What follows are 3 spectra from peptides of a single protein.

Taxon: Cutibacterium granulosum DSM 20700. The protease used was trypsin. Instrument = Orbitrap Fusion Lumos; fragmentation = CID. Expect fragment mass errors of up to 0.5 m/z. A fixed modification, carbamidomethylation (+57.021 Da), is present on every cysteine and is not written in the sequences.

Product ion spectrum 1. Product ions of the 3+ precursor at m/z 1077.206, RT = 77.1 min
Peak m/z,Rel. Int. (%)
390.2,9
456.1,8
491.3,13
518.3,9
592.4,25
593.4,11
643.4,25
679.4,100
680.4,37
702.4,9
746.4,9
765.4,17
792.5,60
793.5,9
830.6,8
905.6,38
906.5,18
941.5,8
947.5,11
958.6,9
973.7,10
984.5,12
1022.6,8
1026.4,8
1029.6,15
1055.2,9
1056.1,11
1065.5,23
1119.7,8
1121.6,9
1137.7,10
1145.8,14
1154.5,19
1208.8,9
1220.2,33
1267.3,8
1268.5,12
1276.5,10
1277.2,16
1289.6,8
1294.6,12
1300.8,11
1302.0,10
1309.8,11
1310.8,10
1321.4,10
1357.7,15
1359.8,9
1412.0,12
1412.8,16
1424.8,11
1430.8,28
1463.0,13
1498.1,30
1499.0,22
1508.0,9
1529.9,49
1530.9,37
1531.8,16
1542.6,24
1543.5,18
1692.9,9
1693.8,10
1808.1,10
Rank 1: FEAGLLAQQADGSAAVYLDGDTMLLSTTTAAK
Assignment confidence: 0.99
Other candidates: none found
Assignments:
390.2  y4
491.3  y5
518.3  b5
592.4  y6
593.4  y6 13C
679.4  y7
680.4  y7 13C
702.4  b7
765.4  b16++
792.5  y8
793.5  y8 13C
830.6  b8
905.6  y9
906.5  y9 13C
941.5  b9-NH3
958.6  b9
1029.6  b10
1119.7  y11-H2O
1137.7  y11
1267.3  b25-H2O++
1276.5  b25++
1309.8  y13
1310.8  y13 13C
1359.8  b14
1412.8  b15-H2O
1424.8  y14
1430.8  b15
1498.1  b30-H2O++
1529.9  b16
1530.9  b16 13C
1542.6  b31++
1692.9  b17
1693.8  b17 13C

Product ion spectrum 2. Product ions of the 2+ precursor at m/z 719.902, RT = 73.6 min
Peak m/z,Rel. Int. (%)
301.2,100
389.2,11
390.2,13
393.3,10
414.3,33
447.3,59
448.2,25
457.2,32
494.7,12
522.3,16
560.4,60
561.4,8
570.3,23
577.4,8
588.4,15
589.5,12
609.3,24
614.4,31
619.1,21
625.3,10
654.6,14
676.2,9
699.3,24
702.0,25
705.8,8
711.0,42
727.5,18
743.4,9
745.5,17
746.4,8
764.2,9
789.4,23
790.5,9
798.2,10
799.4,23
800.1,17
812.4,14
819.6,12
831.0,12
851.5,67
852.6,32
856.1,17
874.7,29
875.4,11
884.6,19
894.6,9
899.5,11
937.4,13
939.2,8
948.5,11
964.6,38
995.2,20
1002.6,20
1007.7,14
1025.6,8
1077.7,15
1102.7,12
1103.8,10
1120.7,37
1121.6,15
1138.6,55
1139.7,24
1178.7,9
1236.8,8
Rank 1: TTSFGAFISLLPGK
Assignment confidence: 0.99
Other candidates: none found
Assignments:
301.2  y3
414.3  y4
614.4  y6
619.1  y12++
711.0  precursor-H2O++
727.5  y7
874.7  y8
1002.6  y10
1025.6  b10
1138.6  b11
1139.7  b11 13C
1236.8  y12

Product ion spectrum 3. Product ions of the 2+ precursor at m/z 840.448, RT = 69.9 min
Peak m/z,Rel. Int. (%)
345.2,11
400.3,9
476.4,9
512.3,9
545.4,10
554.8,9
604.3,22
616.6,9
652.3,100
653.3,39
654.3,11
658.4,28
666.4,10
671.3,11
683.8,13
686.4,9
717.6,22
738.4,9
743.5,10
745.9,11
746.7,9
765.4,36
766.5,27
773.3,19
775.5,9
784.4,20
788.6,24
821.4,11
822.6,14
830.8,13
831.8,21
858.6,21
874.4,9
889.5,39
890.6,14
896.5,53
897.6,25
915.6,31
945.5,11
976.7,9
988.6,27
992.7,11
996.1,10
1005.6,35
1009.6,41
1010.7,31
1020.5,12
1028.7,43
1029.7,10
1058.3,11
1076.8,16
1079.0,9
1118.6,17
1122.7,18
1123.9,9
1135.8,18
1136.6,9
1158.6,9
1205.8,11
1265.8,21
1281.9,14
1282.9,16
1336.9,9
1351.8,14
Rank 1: VAGTSEFVTALQLDTK
Assignment confidence: 0.99
Other candidates: none found
Assignments:
345.2  y3-H2O
476.4  y4
545.4  b6
604.3  y5
717.6  y6
773.3  b8-H2O
788.6  y7
874.4  b9-H2O
889.5  y8
890.6  y8 13C
945.5  b10-H2O
988.6  y9
1076.8  b11
1118.6  y10-NH3
1135.8  y10
1136.6  y10 13C
1351.8  y12

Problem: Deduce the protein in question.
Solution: Polyribonucleotide nucleotidyltransferase (pnp, U1F923).

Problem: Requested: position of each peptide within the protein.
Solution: FEAGLLAQQADGSAAVYLDGDTMLLSTTTAAK (25-56), VAGTSEFVTALQLDTK (525-540), TTSFGAFISLLPGK (663-676).

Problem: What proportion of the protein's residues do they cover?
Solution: In residues: 62 of 734, or 8%.